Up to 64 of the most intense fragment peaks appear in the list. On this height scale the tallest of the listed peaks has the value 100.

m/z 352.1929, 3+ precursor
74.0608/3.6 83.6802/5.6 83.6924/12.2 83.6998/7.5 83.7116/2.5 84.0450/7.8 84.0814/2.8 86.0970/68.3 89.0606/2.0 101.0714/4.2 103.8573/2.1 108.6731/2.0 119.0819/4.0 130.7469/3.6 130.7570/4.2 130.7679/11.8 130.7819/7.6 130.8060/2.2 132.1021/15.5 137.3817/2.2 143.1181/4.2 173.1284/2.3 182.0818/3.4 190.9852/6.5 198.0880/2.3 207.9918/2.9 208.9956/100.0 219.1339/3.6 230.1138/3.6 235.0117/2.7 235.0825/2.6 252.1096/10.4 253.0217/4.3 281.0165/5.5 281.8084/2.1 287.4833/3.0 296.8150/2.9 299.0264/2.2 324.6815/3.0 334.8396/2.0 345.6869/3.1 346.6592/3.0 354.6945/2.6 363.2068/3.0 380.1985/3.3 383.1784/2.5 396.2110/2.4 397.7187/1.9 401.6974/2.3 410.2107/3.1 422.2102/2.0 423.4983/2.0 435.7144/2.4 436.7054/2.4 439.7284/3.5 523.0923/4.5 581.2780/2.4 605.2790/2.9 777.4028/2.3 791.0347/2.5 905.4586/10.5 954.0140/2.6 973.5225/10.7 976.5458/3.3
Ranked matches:
1. NHNKITQSL | 0.95
Modifications: none; Formula: C44H75N15O15; Share of listed intensity explained: 33%; Cleavages seen: 4 of 8; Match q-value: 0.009; Order taken from the database: N1-H2, N3-T6
Peaks accounted for: Imm-L/I at 86.0970 | y1 at 132.1021 | b8-H2O at 905.4586 | b2 at 252.1096 | Imm-Q-NH3 at 84.0450 | Imm-Q at 101.0714 | Imm-T at 74.0608 | y2 at 219.1339 | b6-H2O++ at 345.6869 | b7-NH3++ at 410.2107 | Imm-K-NH3 at 84.0814 | b2-NH3 at 235.0825 | b6++ at 354.6945

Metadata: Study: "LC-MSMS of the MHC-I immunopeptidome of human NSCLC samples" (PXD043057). The sample comes from Homo sapiens. The sample: material: lung tumor tissue; clinical group: non-small cell lung carcinoma; extract: MHC class I immunoprecipitation (W6/32), eluted peptides. Which protease was used? None; the peptides were measured undigested. Instrument for these spectra: orbitrap.